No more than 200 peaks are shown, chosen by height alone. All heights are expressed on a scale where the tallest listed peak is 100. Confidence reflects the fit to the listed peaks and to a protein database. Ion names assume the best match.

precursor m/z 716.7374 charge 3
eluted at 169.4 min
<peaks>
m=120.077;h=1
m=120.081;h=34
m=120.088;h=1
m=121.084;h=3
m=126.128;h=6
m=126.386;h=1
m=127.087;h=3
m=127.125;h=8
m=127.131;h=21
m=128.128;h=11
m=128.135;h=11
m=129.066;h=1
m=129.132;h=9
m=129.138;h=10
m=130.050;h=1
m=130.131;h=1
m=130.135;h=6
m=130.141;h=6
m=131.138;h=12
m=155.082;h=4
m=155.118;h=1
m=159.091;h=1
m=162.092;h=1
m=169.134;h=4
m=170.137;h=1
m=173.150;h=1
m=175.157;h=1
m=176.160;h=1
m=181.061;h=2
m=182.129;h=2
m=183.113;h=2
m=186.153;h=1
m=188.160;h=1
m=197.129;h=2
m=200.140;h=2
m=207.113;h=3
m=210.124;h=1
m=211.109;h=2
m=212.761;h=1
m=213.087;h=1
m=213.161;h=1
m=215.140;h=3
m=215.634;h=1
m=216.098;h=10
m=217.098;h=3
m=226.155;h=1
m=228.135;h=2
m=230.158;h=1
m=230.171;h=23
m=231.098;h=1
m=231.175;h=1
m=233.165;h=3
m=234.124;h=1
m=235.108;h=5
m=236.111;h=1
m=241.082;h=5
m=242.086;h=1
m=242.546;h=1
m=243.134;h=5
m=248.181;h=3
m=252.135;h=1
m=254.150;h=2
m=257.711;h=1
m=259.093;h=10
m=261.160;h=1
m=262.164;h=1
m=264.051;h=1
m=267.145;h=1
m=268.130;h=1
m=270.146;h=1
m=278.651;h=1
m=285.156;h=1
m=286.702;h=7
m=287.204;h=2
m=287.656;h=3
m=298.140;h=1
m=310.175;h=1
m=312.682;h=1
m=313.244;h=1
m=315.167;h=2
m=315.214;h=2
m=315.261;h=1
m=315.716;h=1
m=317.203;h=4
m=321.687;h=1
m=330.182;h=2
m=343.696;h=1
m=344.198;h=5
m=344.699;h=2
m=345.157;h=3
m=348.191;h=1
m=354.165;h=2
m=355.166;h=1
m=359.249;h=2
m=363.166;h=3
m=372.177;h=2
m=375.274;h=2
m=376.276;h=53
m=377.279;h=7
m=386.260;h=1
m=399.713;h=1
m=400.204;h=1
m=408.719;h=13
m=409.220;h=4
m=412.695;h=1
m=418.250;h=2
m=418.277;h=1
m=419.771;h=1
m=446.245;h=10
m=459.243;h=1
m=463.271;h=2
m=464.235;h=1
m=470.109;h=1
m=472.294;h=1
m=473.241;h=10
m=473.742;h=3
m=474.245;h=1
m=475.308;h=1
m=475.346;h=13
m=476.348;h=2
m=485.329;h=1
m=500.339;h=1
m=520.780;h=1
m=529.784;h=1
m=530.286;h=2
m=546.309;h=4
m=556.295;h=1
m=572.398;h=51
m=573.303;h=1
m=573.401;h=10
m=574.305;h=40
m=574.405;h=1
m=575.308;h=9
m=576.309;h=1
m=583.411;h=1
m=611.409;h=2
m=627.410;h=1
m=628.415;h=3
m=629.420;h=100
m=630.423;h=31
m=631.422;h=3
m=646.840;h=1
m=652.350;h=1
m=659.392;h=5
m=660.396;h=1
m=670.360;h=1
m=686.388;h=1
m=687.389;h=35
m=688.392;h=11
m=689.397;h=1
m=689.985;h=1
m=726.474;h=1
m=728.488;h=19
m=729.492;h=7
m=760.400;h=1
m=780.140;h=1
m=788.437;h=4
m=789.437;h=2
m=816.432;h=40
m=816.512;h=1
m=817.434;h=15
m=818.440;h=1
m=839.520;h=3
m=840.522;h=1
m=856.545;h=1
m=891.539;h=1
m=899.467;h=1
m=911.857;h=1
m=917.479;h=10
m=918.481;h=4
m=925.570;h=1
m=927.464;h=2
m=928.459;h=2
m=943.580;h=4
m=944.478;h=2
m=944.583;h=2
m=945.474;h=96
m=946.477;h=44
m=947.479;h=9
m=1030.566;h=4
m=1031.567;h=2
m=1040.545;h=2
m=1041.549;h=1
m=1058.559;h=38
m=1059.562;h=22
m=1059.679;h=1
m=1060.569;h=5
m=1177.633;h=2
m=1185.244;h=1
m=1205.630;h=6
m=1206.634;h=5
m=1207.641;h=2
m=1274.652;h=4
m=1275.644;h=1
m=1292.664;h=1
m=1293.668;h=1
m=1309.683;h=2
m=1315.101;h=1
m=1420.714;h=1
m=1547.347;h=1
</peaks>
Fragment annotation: 629.42 is y4; 945.47 is b6; 376.28 is y1; 572.40 is y3; 946.48 is b6 isotope; 816.43 is b5; 574.31 is b3; 1058.56 is b7; 687.39 is b4; 120.08 is imm. F; 630.42 is y4 isotope; 230.17 is whole tag; 1059.56 is b7 isotope; 127.13 is tag reporter; 728.49 is y5; 817.43 is b5 isotope; 475.35 is y2; 131.14 is tag reporter; 128.13 is tag reporter; 688.39 is b4 isotope; 128.14 is tag reporter; 917.48 is a6; 573.40 is y3 isotope; 446.25 is b2; 216.10 is internal SQ; 259.09 is internal EE; 129.14 is tag reporter; 947.48 is b6 2nd isotope; 575.31 is b3 isotope; 129.13 is tag reporter; 127.13 is tag reporter; 377.28 is y1 isotope; 286.70 is y3^2+; 729.49 is y5 isotope; 130.14 is tag reporter; 126.13 is tag reporter; 130.14 is tag reporter; 1205.63 is b8; 235.11 is internal FS; 241.08 is internal EE-18; 1206.63 is b8 isotope; 659.39 is a4; 243.13 is internal LE; 1060.57 is b7 2nd isotope; 1274.65 is b9-18; 918.48 is a6 isotope; 788.44 is a5; 169.13 is internal PV-28; 546.31 is a3; 1030.57 is a7; 155.08 is internal GP; 943.58 is y7; 317.20 is b1; 631.42 is y4 2nd isotope; 839.52 is y6-17; 215.14 is internal LE-28; 207.11 is internal FS-28; 217.10 is internal FS-18; 233.17 is internal LF-28; 127.09 is internal GP-28; 121.08 is imm. F isotope; 363.17 is internal FSQ; 345.16 is internal FSQ-18; 197.13 is internal PV; 287.20 is y3^2+ isotope; 372.18 is internal LEE; 330.18 is internal LFS-18; 476.35 is y2 isotope; 200.14 is internal QV-28; 418.25 is a2; 611.41 is y4-18; 944.58 is y7 isotope; 359.25 is y1-17; 315.21 is y4^2+; 1177.63 is a8; 1207.64 is b8 2nd isotope; 1040.55 is b7-18; 1031.57 is a7 isotope; 789.44 is a5 isotope; 927.46 is b6-18; 228.14 is internal QV; 254.15 is internal VGP; 315.17 is internal SQV; 928.46 is b6-18 isotope; 354.17 is internal LEE-18; 231.18 is whole tag isotope; 576.31 is b3 2nd isotope; 261.16 is internal LF; 1292.66 is b9; 1275.64 is b9-18 isotope; 818.44 is b5 2nd isotope; 670.36 is b4-17; 1420.71 is b10; 660.40 is a4 isotope; 472.29 is y7^2+; 556.30 is b3-18; 574.41 is y3 2nd isotope; 1293.67 is b9 isotope; 1041.55 is b7-18 isotope; 840.52 is y6-17 isotope; 236.11 is internal FS isotope; 285.16 is internal QVG; 242.09 is internal EE-18 isotope; 689.40 is b4 2nd isotope; 925.57 is y7-18; 348.19 is internal LFS; 856.55 is y6; 170.14 is internal PV-28 isotope; 355.17 is internal LEE-18 isotope; 231.10 is internal EE-28; 315.72 is y4^2+ isotope; 130.13 is tag reporter
Proposed peptide: [TMT6plex]-SEQLEELFSQVGPVK[TMT6plex]
Confidence in the match: 0.99
Other candidates: none
PTMs: a TMT 6/10/11-plex tag on the N-terminus and a TMT 6/10/11-plex tag on K15
Chemical formula: C91[13C]8H160N20[15N]2O30
Mass error: +1.1 ppm
Cleavages seen: 14 of 14
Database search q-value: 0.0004
From protein: RNA-binding protein 28 (RBM28, Q9NW13)
Protein positions: 17-31
Taxon: Homo sapiens
Measured neutral mass: 2147.190 Da
Residues whose order the peaks leave open: none

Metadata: In terms of species, the sample is from Homo sapiens. The sample: material: lung tissue; clinical group: never-smoker lung adenocarcinoma without EGFR or ALK alteration; extract: tryptic peptides, high-pH reversed-phase fraction, global proteome; fraction: 2. The peptides come from proteins digested with trypsin. Acquisition details: instrument Q Exactive, fragmentation HCD.